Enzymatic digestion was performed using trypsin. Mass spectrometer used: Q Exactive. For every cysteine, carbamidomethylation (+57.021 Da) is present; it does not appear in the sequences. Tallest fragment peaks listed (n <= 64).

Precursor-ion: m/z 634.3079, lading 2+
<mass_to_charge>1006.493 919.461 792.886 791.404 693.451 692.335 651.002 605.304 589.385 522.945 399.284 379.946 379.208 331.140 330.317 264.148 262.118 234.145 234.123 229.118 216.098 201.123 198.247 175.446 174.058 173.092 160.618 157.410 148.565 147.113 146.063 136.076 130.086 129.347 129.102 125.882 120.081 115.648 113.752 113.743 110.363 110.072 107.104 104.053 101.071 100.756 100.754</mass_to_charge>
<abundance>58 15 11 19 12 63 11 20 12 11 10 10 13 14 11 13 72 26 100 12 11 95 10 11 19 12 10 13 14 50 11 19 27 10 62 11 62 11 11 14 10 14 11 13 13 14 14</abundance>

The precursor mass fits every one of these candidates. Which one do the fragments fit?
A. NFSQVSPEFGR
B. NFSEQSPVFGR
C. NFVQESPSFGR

Answer: A
Matching b and y ions: 7 for A, 4 for B and 3 for C.

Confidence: 0.99
Fragment annotation:
101.071	imm(Q)
120.081	imm(F)
216.098	int SQ
234.123	a2
262.118	b2
331.140	b3-H2O
379.208	y3
605.304	y5
692.335	y6
791.404	y7
919.461	y8
1006.493	y9